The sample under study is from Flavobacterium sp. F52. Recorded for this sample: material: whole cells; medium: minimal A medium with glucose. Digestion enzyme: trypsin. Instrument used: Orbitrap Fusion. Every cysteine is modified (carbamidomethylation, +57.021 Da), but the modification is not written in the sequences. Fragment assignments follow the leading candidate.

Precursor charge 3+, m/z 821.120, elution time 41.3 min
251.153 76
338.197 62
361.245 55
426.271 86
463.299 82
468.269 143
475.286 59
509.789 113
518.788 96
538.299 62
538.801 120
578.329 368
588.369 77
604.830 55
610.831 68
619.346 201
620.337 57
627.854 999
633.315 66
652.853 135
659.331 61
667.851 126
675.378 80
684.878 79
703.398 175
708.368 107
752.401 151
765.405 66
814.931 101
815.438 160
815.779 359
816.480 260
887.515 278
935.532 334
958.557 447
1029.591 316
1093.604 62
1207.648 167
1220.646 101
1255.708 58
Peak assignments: y3 (361.245); y4 (475.286); y5 (588.369); y6 (703.398); y7 (816.480); y8 (887.515); y9 (958.557); y10 (1029.591); y12^2 (627.854); y13^2 (684.878); b2 (251.153); b4 (463.299); b5 (578.329); b6 (675.378); b6^2 (338.197); b8 (935.532); b8^2 (468.269); b9^2 (518.788); b10 (1093.604); b11 (1207.648); b12^2 (652.853); b14^2 (752.401); y12-NH3^2 (619.346); b9-H2O^2 (509.789); b10-H2O^2 (538.299); b13-NH3^2 (708.368); b16-NH3^2 (814.931); precursor-NH3^3 (815.438); precursor-NH3^3 iso1 (815.779)
Leading candidate: HIIVDPFITGNPQAAAIDINTLK
Reliability: 99%
Molecular formula: C112H181N29O33
Calculated mass: 2460.3377 Da
Matched intensity: 87%
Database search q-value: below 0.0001
Measured neutral mass: 2460.338 Da
Residues the ladder does not order: H1-I2, I3-V4, F7-I8, T21-K23